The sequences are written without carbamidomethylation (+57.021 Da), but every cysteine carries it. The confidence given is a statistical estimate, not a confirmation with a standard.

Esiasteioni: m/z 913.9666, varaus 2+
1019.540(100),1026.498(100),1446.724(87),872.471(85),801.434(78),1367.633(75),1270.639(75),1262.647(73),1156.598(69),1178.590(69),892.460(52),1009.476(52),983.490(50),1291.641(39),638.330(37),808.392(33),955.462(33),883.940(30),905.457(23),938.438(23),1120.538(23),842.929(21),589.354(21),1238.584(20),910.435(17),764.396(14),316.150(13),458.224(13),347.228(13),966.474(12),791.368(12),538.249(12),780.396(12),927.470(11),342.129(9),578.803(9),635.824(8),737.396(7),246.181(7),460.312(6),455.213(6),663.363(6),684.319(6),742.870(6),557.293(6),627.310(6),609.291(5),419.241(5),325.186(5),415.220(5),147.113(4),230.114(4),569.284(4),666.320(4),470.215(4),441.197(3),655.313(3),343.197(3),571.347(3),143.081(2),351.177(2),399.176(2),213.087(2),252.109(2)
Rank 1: (+43.01)-VSLDVNHFAPDELTVK
Match confidence: favoured, 70%
Other candidates: another sequence or form (outside chance, 30%)
Observed mass: 1825.919 Da
Annotation: 147.113 = y1 +K | 246.181 = y2 +V | 347.228 = y3 +T | 460.312 = y4 +L | 589.354 = y5 +E | 801.434 = y7 +PD | 872.471 = y8 +A | 1019.540 = y9 +F | 1156.598 = y10 +H | 578.803 = y10^2 | 1270.639 = y11 +N | 635.824 = y11^2 | 742.870 = y13^2 +DV | 842.929 = y15^2 +SL | 143.081 = b1 +(+43.01)-V | 230.114 = b2 +S | 343.197 = b3 +L | 458.224 = b4 +D | 557.293 = b5 +V | 808.392 = b7 +NH | 955.462 = b8 +F | 1026.498 = b9 +A | 1238.584 = b11 +PD | 684.319 = b12^2 +E | 571.347 = y5-18 | 627.310 = y11-17^2 | 325.186 = b3-18 | 938.438 = b8-17 | 1009.476 = b9-17 | 780.396 = a7 | 927.470 = a8 | 905.457 = p-17^2 | 213.087 = internal PD | 252.109 = internal NH | 316.150 = internal SLD | 342.129 = internal PDE | 351.177 = internal VNH | 399.176 = internal NHF | 415.220 = internal SLDV | 455.213 = internal PDEL | 470.215 = internal NHFA

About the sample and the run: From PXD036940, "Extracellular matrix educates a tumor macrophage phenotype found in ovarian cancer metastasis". Species: Homo sapiens. Conditions of this sample: clinical group: ovarian cancer metastasis; extract: ECM enrichment, urea solubilization, trypsin digest. The peptides result from digestion with trypsin. Spectra were acquired on Q Exactive.